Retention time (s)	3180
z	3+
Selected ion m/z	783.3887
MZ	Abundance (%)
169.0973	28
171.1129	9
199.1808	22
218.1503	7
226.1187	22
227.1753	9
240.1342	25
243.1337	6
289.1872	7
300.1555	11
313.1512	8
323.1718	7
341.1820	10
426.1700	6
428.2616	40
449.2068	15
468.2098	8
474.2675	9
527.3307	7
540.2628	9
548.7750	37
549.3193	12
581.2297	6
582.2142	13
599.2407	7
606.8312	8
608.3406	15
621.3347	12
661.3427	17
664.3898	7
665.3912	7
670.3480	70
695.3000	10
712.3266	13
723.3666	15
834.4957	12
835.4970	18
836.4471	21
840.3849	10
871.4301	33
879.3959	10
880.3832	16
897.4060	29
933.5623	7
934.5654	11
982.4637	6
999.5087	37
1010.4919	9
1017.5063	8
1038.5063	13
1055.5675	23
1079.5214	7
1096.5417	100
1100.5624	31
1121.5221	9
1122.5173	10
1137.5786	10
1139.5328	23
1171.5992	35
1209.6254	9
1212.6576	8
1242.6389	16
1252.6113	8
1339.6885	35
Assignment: QGPSNDIQGLELPQSYFNAAAK
Chance of being right: 99%
PTMs: none; Precursor mass error: -0.1 ppm; Matched intensity: 43%; Cleavages seen: 12 of 21; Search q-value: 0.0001; Organism: Synechocystis sp.; Measured neutral mass: 2347.144 Da
Matched peaks: {"int GL": 171.1129, "y2": 218.1503, "int PQ": 226.1187, "int LE": 243.1337, "y3": 289.1872, "int GLE": 300.1555, "int PQS": 313.1512, "y5": 474.2675, "y10-17^2": 540.2628, "y10^2": 548.7750, "b6-18": 581.2297, "b6-17": 582.2142, "b6": 599.2407, "y6": 621.3347, "b7-17": 695.3000, "b7": 712.3266, "b8": 840.3849, "y8": 871.4301, "b9-18": 879.3959, "b9-17": 880.3832, "b9": 897.4060, "y9-17": 982.4637, "b10": 1010.4919, "y10-17": 1079.5214, "y10": 1096.5417, "b11-18": 1121.5221, "b11-18 iso1": 1122.5173, "b11": 1139.5328, "y11": 1209.6254, "b12": 1252.6113}
Apparently also in the isolation window: ILPAATYLDGAYGLK, charge 2, m/z 783.43; its peaks: b2 227.1753, y6 608.3406, y7 723.3666, y8 836.4471, y9 999.5087, y10 1100.5624, y11 1171.5992, y12 1242.6389, y13 1339.6885

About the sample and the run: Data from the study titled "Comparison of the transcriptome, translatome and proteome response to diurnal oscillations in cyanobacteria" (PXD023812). The biological material was derived from Synechocystis sp. PCC 6803 substr. GT-I. Experimental condition: strain: PCC 6803 substrain GT-I; material: cells; medium: BG-11; setting: turbidostat photobioreactor, artificial day-night light regime, 7% CO2. The digestion used trypsin. Which instrument and fragmentation? Q Exactive HF and HCD.